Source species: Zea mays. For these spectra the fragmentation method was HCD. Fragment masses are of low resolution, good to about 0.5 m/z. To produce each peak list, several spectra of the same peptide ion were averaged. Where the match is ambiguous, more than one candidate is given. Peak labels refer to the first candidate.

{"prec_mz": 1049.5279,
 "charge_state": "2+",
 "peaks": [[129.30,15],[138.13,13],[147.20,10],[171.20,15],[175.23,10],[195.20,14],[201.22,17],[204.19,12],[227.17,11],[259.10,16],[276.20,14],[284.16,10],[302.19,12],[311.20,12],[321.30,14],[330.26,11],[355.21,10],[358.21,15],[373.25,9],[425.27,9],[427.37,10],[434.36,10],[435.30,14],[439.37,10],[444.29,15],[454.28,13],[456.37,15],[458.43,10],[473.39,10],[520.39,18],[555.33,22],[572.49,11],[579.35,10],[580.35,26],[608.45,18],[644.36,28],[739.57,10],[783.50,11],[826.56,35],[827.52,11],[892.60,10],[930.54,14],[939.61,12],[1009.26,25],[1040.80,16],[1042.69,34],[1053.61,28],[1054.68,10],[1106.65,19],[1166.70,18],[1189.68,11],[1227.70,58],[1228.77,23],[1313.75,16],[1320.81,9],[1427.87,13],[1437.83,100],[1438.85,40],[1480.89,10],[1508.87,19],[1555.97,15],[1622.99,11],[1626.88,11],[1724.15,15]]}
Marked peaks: 147.20: y(1) +K, 321.30: y(3) +SS, 434.36: y(4) +I, 608.45: y(6) +SS, 739.57: y(7) +M, 826.56: y(8) +S, 939.61: y(9) +I, 1053.61: y(10) +N, 1166.70: y(11) +I, 1313.75: y(12) +F, 1427.87: y(13) +N, 1555.97: y(15) +GA, 1626.88: y(16) +A, 171.20: b(2) +AV, 454.28: b(5)-H2O, 444.29: a(5), 1040.80: parent-H2O++, 827.52: y(8) M+1, 1054.68: y(10) M+1
Top candidate: AVATEAGANFINISMSSISSK
Posterior probability: 0.99
Could also be: none close
PTMs: none; Formula: C89H148N24O32S; Theoretical neutral mass: 2097.0412 Da; Backbone bonds with an ion: 14 of 20; Residues whose order the peaks leave open: A1-V2, A3-E5, G7-A8